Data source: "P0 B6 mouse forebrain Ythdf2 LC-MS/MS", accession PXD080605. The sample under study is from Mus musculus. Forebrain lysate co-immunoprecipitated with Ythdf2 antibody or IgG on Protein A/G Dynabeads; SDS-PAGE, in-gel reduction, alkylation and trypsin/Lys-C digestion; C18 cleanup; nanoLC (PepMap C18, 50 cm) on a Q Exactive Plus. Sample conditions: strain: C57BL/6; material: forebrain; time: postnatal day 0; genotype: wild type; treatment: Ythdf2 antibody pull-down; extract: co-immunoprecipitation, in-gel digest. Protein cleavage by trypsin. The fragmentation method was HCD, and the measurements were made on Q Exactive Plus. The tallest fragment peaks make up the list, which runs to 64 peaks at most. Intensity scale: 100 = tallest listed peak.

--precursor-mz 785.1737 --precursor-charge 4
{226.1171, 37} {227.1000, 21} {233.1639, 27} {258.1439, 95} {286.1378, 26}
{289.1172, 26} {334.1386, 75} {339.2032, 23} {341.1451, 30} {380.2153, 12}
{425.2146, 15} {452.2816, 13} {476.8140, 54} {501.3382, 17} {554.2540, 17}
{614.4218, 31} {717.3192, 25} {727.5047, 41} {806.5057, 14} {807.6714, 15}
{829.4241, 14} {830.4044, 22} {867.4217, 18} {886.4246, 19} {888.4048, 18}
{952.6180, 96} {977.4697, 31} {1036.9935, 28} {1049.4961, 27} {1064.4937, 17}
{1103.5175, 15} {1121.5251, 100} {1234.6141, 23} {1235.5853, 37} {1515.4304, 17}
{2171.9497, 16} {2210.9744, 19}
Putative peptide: D(+57.02)LDELSRYPEDKITPENLPQILLQLK (prob. 0.15) or (+57.02)-DLDELSRYPEDKITPENLPQILLQLK (prob. 0.15)
Precursor neutral mass: 3136.666 Da
What each peak is, taking the likeliest candidate:
| m/z | ion |
|---|---|
| 258.1439 | a2 |
| 286.1378 | b2 |
| 339.2032 | int. LPQ |
| 341.1451 | int. PEN |
| 476.8140 | y8++ |
| 501.3382 | y4 |
| 614.4218 | y5 |
| 727.5047 | y6 |
| 886.4246 | b7 |
| 952.6180 | y8 |
| 1036.9935 | b17++ |
| 1049.4961 | b8 |